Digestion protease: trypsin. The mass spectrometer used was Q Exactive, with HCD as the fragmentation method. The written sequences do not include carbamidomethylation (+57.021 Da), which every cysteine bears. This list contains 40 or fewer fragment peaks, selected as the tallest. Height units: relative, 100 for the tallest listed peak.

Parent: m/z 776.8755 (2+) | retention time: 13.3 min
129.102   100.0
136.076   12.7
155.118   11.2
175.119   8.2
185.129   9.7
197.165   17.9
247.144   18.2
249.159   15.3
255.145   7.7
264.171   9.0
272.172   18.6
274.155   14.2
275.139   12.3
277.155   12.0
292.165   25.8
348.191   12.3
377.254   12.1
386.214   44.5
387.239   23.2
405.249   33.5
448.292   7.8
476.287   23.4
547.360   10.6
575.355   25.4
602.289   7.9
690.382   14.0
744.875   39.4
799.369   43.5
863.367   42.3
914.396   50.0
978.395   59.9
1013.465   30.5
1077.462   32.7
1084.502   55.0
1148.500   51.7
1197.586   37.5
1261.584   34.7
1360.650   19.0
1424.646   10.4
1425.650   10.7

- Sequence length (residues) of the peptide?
  14 residues long.

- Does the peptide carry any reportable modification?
  Yes. Modification entry: oxidation on M9.

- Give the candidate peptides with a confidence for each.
  KYIAVDGGM(ox)TDNPR [firm]

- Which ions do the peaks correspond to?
  y9 (978.395), y11-CH4SO (1084.502), y11 (1148.500), y9-CH4SO (914.396), y3 (386.214), y8-CH4SO (799.369), y8 (863.367), prec-CH4SO 2+ (744.875), y12-CH4SO (1197.586), y12 (1261.584), b3 (405.249), y10 (1077.462), y10-CH4SO (1013.465), b2 (292.165), b5 (575.355), b4 (476.287), b3-H2O (387.239), y13-CH4SO (1360.650), y2 (272.172), int(YI-CO) (249.159), b2-H2O (274.155), b6 (690.382), immonium Y (136.076), int(YIA) (348.191), b2-NH3 (275.139), a3 (377.254), int(YI) (277.155), y13 M+1 (1425.650), a5 (547.360), y13 (1424.646), int(IA) (185.129), a2 (264.171), y1 (175.119), y5 (602.289), a4 (448.292), y2-NH3 (255.145)

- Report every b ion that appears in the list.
  b2, b3, b4, b5 and b6.

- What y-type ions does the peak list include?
  y1, y2, y3, y5, y8, y9, y10, y11, y12 and y13.

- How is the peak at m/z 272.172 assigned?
  The signal at m/z 272.172 is annotated y2: the last 2 residues (PR), charge 1+.

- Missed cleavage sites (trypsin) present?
  No cut occurred after K1, so the count is 1.